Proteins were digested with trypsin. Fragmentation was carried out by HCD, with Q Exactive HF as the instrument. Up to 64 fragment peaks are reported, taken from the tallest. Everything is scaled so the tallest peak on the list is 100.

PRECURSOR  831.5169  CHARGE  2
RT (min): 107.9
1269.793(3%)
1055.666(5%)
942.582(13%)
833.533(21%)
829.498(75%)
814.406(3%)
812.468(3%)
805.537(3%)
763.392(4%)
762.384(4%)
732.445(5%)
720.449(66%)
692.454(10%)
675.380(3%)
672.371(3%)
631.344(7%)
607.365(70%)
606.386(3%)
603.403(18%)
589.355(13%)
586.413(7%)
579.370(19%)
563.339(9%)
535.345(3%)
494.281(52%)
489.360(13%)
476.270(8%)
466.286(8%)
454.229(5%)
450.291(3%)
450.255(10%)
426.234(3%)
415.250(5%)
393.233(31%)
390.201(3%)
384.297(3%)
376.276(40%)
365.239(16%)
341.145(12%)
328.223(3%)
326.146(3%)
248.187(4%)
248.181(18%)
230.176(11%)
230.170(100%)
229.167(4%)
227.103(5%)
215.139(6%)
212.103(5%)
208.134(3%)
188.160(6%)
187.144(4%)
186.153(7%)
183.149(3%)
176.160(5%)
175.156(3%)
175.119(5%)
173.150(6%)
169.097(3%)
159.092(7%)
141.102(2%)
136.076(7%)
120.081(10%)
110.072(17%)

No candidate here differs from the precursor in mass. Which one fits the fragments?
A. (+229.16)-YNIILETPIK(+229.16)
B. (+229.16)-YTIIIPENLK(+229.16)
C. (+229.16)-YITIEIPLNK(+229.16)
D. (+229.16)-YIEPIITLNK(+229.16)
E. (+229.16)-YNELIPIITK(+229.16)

Option B: (+229.16)-YTIIIPENLK(+229.16). The matched b and y ions number 5 for A, 14 for B, 8 for C, 4 for D and 3 for E.

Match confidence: confident
Peaks accounted for: 376.276 = y1 | 489.360 = y2 | 603.403 = y3 | 732.445 = y4 | 829.498 = y5 | 415.250 = y5++ | 942.582 = y6 | 1055.666 = y7 | 1269.793 = y9 | 393.233 = b1 | 494.281 = b2 | 607.365 = b3 | 720.449 = b4 | 833.533 = b5 | 812.468 = y5-NH3 | 476.270 = b2-H2O | 589.355 = b3-H2O | 365.239 = a1 | 466.286 = a2 | 579.370 = a3 | 692.454 = a4 | 805.537 = a5 | 187.144 = int TI-CO | 215.139 = int TI | 227.103 = int PE | 328.223 = int TII | 341.145 = int PEN | 454.229 = int IPEN | 136.076 = imm Y | 230.170 = intact tag